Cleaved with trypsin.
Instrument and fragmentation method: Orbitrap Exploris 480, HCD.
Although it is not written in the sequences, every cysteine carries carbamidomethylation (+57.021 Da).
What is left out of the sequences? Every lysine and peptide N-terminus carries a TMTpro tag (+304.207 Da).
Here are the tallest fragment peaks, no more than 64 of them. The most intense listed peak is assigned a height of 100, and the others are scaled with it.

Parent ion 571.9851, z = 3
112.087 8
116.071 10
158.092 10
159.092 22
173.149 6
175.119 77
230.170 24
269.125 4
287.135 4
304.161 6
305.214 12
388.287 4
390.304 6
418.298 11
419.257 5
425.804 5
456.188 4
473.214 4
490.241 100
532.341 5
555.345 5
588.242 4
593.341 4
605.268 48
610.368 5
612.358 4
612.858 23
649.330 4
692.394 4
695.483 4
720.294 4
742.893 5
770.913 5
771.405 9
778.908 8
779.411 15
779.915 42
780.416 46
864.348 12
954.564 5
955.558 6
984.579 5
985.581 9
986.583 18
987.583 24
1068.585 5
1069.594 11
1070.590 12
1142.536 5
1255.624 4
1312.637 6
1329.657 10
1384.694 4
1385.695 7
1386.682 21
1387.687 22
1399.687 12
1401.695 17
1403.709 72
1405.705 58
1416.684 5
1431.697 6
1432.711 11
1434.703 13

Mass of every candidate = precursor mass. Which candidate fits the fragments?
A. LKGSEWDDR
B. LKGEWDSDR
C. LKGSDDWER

LKGSDDWER, option C.

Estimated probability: 0.99
Annotation:
112.09: imm(R-NH3)
158.09: y1-NH3
159.09: imm(W)
175.12: y1
287.14: y2-NH3
304.16: y2
305.21: cleaved tag
390.30: a1
418.30: b1
425.80: b2++
473.21: y3-NH3
490.24: y3
555.35: b5++
588.24: y4-NH3
605.27: y4
612.86: b6++
692.39: internal KGSD
720.29: y5
864.35: y7